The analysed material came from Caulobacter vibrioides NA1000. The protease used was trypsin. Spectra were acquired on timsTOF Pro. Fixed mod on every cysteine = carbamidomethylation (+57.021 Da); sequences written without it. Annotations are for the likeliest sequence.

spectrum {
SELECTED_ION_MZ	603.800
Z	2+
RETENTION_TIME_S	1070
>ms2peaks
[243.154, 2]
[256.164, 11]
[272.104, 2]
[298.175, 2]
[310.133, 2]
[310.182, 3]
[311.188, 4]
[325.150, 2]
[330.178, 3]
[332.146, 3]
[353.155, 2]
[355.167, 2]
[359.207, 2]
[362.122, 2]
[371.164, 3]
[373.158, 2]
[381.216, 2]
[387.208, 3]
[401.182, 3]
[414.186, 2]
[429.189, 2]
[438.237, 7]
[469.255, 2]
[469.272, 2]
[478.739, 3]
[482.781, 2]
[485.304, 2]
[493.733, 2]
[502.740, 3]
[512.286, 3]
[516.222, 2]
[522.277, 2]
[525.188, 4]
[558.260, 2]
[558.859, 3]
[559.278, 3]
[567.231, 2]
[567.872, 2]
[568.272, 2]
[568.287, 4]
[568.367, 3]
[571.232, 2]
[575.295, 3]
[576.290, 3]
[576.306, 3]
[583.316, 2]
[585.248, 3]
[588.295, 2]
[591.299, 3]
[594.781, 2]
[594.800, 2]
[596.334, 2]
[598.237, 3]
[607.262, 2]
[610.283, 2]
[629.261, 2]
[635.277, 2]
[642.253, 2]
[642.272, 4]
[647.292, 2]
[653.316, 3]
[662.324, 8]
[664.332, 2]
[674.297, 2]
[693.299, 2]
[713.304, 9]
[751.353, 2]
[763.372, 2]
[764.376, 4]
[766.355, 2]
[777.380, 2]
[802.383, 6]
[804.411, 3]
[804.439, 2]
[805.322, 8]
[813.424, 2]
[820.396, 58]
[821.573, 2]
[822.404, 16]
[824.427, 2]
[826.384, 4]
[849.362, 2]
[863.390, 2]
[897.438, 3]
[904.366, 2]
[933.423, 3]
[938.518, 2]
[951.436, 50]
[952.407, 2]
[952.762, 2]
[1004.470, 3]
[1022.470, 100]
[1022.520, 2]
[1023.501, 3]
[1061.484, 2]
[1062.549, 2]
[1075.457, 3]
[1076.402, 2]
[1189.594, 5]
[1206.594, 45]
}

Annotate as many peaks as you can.
y(3) at 381.216, y(4) at 438.237, y(5) at 575.295, y(6) at 662.324, y(7) at 763.372, y(8) at 820.396, y(9) at 951.436, y(10) at 1022.470, y(11) 2+ at 568.287, b(3) at 256.164, b(4) at 387.208, b(9) at 826.384, b(10) at 897.438, y(5)-NH3 at 558.260, y(8)-H2O at 802.383, y(9)-H2O at 933.423, y(10)-H2O at 1004.470, y(10)-H2O 2+ at 502.740, y(11)-H2O 2+ at 559.278, b(8)-H2O at 751.353, precursor-H2O 2+ at 594.800, precursor at 1206.594, int. SHGA at 353.155, int. HGAY at 429.189

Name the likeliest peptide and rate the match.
{"AIAMGTSHGAYK": "99%"}

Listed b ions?
b3, b4, b9 and b10.

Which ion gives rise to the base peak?
mz=1022.470; ion=y(10); description=the last 10 residues (AMGTSHGAYK), charge 1+

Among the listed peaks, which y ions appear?
y3, y4, y5, y6, y7, y8, y9, y10 and y11.